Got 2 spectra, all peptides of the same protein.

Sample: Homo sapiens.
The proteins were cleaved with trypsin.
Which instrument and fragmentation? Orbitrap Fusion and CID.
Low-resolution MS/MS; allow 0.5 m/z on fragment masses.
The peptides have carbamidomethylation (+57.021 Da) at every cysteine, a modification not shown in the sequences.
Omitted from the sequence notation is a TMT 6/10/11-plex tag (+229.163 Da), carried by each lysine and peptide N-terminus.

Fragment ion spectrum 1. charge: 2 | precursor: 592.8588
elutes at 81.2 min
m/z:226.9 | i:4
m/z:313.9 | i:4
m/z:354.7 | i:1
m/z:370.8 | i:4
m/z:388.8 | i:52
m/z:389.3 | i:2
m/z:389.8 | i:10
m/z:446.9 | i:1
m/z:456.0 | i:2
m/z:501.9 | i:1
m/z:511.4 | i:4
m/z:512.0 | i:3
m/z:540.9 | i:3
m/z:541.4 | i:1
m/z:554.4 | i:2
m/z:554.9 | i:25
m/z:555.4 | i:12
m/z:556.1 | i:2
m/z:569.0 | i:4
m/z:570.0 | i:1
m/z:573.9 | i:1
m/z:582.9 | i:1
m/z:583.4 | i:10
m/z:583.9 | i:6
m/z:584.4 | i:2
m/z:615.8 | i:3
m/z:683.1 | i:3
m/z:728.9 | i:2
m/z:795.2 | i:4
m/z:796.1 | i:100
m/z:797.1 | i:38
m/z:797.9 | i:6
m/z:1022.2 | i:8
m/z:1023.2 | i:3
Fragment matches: 388.8 (y4), 615.8 (y7), 728.9 (y8), 456.0 (b2), 569.0 (b3), 683.1 (b5), 796.1 (b6), 1022.2 (b8), 370.8 (y4-H2O), 540.9 (y6-H2O), 583.4 (precursor-H2O²⁺), 570.0 (b3 M+1), 797.1 (b6 M+1), 1023.2 (b8 M+1)
Putative peptide: LLLGGLPESG, 98%

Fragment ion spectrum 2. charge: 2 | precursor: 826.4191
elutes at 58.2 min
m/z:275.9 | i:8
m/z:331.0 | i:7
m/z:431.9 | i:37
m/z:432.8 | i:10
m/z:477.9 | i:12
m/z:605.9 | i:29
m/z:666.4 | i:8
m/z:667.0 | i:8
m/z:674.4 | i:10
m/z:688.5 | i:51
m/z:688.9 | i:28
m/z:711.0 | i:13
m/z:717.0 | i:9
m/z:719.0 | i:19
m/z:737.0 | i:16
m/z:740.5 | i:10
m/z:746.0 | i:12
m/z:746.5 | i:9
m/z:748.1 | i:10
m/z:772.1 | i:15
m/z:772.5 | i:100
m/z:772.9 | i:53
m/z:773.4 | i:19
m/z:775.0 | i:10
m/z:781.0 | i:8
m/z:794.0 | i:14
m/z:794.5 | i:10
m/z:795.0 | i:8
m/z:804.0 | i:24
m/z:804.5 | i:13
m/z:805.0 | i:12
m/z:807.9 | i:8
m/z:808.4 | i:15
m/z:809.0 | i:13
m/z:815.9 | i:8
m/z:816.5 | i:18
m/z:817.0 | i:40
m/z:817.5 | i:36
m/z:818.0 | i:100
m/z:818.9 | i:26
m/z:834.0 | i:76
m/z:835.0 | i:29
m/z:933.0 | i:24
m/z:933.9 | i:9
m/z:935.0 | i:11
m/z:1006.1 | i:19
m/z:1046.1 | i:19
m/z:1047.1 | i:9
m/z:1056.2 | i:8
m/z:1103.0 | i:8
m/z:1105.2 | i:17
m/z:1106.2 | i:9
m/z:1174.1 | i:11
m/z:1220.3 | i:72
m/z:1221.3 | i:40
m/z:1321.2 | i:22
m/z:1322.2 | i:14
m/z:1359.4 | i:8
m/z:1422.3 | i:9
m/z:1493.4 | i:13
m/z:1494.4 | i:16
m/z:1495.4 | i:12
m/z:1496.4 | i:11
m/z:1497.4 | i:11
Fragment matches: 275.9 (y2), 431.9 (y3), 717.0 (y6), 818.0 (y7), 933.0 (y8), 1046.1 (y9), 1174.1 (y10), 1321.2 (y11), 331.0 (b1), 477.9 (b2), 605.9 (b3), 719.0 (b4), 834.0 (b5), 935.0 (b6), 1006.1 (b7), 1105.2 (b8), 1220.3 (b9), 688.5 (b10²⁺), 737.0 (b11²⁺), 1359.4 (b10-NH3), 817.0 (precursor-H2O²⁺), 432.8 (y3 M+1), 818.9 (y7 M+1), 835.0 (b5 M+1), 933.9 (y8 M+1), 1047.1 (y9 M+1), 1106.2 (b8 M+1), 1221.3 (b9 M+1), 1322.2 (y11 M+1)
Putative peptide: TFQLDTAVDRPC, 99%

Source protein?
Laminin subunit alpha-5 (LAMA5, O15230).